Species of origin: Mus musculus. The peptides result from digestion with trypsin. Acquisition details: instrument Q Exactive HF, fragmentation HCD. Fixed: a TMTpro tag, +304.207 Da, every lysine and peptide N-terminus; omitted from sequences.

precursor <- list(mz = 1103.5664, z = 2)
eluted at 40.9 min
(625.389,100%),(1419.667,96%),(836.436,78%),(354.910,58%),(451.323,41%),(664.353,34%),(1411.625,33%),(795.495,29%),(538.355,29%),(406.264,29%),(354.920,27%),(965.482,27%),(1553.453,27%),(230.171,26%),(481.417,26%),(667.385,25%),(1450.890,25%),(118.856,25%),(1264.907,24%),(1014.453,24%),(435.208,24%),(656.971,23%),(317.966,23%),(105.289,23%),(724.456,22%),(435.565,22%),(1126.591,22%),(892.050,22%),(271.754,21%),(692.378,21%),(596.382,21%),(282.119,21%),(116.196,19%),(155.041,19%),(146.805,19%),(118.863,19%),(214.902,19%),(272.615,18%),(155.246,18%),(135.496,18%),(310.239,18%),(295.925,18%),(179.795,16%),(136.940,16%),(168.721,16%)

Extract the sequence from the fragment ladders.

With a charge of 2+, the precursor at m/z 1103.5664 amounts to 2205.118 Da as a neutral molecule.

y ladder, read from the C-terminal end, beginning with water plus a proton (19.018):
y1 451.323: +432.305 = K(+304.21)
y2 538.355: +87.032 = S
y3 625.389: +87.034 = S
y4 724.456: +99.067 = V
y5 795.495: +71.039 = A
The whole peptide (MH+) lies 1410.63 above the last y ion, matching residues left unassigned

b ladder, read from the N-terminal end, beginning with a proton (1.007):
b1 406.264: +405.257 = T with the terminal +304.21
b3 664.353: +258.089 = maybe E + E
b5 836.436: +172.083 = possibly A + T (order not shown)
b6 965.482: +129.046 = E
b? 1411.625: +446.143 = residues left unassigned

These steps get as far as T[gap 258.089][gap 172.083]E[gap 446.143]AVSSK, leaving the gaps open.

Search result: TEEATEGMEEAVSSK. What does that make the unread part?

The gap of 258.089 is EE, calculated 258.085.
The gap of 172.083 is AT, calculated 172.085.
The gap of 446.143 is GMEE, calculated 446.147.
The peptide's calculated mass is 2205.097 Da.

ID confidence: 99%
Marked peaks: 625.389 (y3); 836.436 (b5); 451.323 (y1); 664.353 (b3); 1411.625 (b10); 795.495 (y5); 538.355 (y2); 406.264 (b1); 965.482 (b6); 724.456 (y4)